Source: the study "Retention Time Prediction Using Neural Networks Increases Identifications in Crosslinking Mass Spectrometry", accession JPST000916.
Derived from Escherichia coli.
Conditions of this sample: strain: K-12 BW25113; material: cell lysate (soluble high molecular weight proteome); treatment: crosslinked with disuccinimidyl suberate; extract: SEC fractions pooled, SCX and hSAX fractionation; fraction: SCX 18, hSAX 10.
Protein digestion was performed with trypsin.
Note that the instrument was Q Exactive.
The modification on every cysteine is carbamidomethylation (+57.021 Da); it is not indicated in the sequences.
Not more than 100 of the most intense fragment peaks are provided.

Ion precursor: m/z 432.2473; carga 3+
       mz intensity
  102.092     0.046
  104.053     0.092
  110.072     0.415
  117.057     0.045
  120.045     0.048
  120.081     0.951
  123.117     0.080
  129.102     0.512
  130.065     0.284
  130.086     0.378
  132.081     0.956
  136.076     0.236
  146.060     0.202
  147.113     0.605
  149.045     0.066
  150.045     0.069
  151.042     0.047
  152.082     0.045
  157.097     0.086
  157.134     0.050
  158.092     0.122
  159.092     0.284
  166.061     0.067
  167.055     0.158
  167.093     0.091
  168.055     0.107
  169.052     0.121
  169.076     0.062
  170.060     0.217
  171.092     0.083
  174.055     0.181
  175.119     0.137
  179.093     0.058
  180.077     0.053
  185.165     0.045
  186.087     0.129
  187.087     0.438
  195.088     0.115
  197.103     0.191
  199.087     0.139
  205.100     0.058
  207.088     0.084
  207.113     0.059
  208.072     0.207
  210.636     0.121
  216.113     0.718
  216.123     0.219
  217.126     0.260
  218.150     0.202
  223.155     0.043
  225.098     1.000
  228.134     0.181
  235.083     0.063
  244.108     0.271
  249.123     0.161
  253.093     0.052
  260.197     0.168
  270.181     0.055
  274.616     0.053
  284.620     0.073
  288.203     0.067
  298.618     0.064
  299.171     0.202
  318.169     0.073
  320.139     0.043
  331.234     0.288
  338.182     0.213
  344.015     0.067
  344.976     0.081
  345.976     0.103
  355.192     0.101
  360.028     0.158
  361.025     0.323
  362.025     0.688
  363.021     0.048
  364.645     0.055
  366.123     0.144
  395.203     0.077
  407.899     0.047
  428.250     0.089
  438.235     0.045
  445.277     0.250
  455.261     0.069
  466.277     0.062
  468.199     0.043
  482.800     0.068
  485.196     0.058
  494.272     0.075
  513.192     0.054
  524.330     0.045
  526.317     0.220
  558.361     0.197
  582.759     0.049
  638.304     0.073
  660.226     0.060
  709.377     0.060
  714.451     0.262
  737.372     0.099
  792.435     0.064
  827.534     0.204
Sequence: GWSHIGVINALK - confident, 99%
Modified residues: none; Calculated monoisotopic mass: 1293.7194 Da; Mass error: +0.6 ppm; Intensity explained: 34%; Cleavages seen: 10 of 11; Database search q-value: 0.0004; Source protein: NTE family protein RssA (rssA, P0AFR0); Protein's organism: Escherichia coli; Residues whose order the peaks leave open: G1-W2
Peak labels:
- 110.07: Imm-H
- 129.10: y1-H2O
- 130.09: y1-NH3
- 147.11: y1
- 159.09: Imm-W
- 216.11: a2
- 244.11: b2
- 260.20: y2
- 270.18: int. IGV
- 299.17: int. INA
- 331.23: y3
- 338.18: int. SHI
- 395.20: int. SHIG
- 428.25: y4-NH3
- 445.28: y4
- 468.20: b4
- 482.80: y9²⁺
- 526.32: y10²⁺
- 558.36: y5
- 638.30: b6
- 709.38: a7
- 714.45: y7
- 737.37: b7
- 827.53: y8